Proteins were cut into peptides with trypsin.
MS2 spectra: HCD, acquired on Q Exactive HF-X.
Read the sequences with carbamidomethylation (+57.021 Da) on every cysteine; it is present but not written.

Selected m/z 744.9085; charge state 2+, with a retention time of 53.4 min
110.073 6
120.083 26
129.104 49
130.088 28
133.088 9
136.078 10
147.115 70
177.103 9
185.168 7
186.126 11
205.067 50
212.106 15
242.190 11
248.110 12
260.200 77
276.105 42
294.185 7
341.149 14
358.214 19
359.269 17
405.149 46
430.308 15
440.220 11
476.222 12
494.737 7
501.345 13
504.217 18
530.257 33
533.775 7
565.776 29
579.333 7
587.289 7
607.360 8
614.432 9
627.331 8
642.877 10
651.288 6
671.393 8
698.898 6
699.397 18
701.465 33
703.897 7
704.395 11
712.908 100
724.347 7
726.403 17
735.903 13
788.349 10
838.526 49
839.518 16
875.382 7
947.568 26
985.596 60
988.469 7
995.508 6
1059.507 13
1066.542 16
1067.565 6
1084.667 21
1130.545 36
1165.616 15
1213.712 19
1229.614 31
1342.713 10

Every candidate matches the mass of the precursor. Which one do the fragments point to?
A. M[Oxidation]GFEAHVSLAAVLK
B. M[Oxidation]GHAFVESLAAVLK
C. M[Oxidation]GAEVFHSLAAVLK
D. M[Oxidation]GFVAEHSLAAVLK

(C)
The number of matched b and y ions is 19 for A, 19 for B, 28 for C and 21 for D.

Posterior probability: 99%
Peak identities: immonium H 110.073, immonium F 120.083, y(1)-H2O 129.104, y(1)-NH3 130.088, y(1) 147.115, b(2) 205.067, b(3)-CH4SO 212.106, y(2)-H2O 242.190, a(3) 248.110, y(2) 260.200, b(3) 276.105, b(4)-CH4SO 341.149, y(3) 359.269, b(4) 405.149, y(4) 430.308, b(5)-CH4SO 440.220, a(5) 476.222, b(9)++ 494.737, y(5) 501.345, b(5) 504.217, b(10)++ 530.257, b(11)++ 565.776, b(6)-CH4SO 587.289, y(11)++ 607.360, y(6) 614.432, y(12)++ 642.877, b(6) 651.288, y(13)++ 671.393, y(7) 701.465, precursor-CH4SO++ 712.908, b(7)-CH4SO 724.347, precursor-H2O++ 735.903, b(7) 788.349, y(8) 838.526, b(8) 875.382, y(9) 985.596, b(9) 988.469, b(10)-CH4SO 995.508, b(10) 1059.507, b(11)-CH4SO 1066.542, y(10) 1084.667, b(11) 1130.545, b(12)-CH4SO 1165.616, y(11) 1213.712, b(12) 1229.614